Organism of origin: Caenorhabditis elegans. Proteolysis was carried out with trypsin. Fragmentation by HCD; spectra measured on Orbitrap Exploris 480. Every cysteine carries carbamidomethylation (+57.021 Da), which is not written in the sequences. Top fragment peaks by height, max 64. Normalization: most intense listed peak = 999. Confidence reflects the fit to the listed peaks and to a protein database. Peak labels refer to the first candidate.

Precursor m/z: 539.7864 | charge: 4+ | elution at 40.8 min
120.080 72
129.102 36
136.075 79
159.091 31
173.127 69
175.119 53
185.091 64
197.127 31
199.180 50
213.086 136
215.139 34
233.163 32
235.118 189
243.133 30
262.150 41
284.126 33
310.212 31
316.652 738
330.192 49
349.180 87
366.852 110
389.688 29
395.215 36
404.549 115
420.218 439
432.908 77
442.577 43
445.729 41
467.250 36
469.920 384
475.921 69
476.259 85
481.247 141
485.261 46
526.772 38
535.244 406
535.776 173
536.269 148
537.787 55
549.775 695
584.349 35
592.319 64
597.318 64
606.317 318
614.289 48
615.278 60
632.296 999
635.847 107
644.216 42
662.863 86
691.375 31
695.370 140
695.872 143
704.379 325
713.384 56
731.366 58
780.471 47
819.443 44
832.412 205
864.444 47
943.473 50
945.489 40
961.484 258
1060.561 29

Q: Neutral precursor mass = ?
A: It is 2155.116 Da, since (m/z − 1.00728) × 4 gives that value.

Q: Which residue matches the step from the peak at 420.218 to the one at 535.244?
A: gap=115.026; residue=aspartate (D); residue mass=115.027

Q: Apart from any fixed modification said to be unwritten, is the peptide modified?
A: None to report.

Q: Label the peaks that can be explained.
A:
mz,ion
136.08,imm. Y
175.12,y1
185.09,int PD-CO
197.13,int VP
213.09,int PD
215.14,int IT
235.12,b2
243.13,b4++
262.15,y2
316.65,y6++
330.19,b3-H2O
349.18,y3
366.85,b9+++
404.55,b10+++
420.22,y4
445.73,b7++
467.25,b4-H2O
475.92,b12+++
476.26,b12+++ 13C
481.25,b8++
485.26,b4
535.24,y5
549.78,b9++
606.32,b10++
614.29,y6-H2O
632.30,y6
662.86,b11++
704.38,b12-H2O++
713.38,b12++
731.37,y7
832.41,y8
943.47,b8-H2O
945.49,y9
961.48,b8

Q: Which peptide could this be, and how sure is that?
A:
1. HPLHYELAHLITVPDASSR - 99%

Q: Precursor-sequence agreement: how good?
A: Theoretical m/z 539.7866; mass error -0.4 ppm.

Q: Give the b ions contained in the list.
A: b2, b4, b7, b8, b9, b10, b11 and b12.

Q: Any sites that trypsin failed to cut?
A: None.

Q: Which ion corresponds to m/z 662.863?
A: The signal at m/z 662.863 corresponds to b11++, namely the first 11 residues (HPLHYELAHLI), charge 2+.